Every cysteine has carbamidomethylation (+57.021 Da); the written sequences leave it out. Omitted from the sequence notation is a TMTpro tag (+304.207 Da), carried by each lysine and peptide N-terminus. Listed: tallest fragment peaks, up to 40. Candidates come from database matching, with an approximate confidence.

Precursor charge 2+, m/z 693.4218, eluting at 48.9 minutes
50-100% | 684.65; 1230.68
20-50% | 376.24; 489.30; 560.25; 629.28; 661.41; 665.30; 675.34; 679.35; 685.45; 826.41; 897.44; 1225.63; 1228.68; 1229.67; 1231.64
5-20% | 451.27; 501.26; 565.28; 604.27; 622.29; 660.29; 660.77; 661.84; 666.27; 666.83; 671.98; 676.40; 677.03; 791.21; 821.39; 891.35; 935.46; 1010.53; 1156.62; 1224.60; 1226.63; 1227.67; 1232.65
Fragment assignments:
| m/z | ion |
|---|---|
| 684.65 | parent-18^2 |
| 661.41 | y3-18 |
| 489.30 | b2 |
| 679.35 | y3 |
| 897.44 | y5 |
| 376.24 | b1 |
| 560.25 | b3 |
| 826.41 | y4 |
| 821.39 | b5 |
| 451.27 | y1 |
| 1010.53 | y6 |
| 565.28 | y2 |
| 935.46 | b6 |
Leading candidate: ALAFNNK
Est. probability: 99%
Mods: only the fixed ones
Chemical formula: C51[13C]14H106N12[15N]4O16
Mass error: -2.4 ppm
Intensity explained: 40%
Bond coverage: 6 of 6
Source protein: DDB1- and CUL4-associated factor 12 (DCAF12, Q5T6F0)
Location: 257-263

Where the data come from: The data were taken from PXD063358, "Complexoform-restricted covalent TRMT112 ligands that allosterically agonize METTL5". Source species: Homo sapiens. Proteolytic enzyme: trypsin. Tandem mass spectra were obtained by CID. Fragment masses are of low resolution, good to about 0.5 m/z.